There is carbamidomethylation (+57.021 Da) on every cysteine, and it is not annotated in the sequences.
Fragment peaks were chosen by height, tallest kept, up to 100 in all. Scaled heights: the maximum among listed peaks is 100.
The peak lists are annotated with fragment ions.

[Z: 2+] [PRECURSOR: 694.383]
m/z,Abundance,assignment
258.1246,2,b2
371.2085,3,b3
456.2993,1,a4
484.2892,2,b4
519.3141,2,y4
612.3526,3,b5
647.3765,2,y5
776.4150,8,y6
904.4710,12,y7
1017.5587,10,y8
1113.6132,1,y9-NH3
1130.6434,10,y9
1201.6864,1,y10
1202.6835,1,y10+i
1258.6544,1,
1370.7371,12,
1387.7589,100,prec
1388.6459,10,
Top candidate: WALLQEQK[hydroxyisobutyryl]SAK (prob. 0.85) or another sequence or form (prob. 0.15)
Molecular formula: C63H102N16O19
Matched intensity: 88%
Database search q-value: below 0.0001
Observed mass: 1386.751 Da

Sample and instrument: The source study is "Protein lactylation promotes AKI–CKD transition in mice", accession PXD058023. Source organism: Mus musculus. Sample details: material: kidney. Proteolysis was carried out with trypsin. The spectra were recorded on timsTOF Pro. Note that fragments of known charge are reported as if singly charged.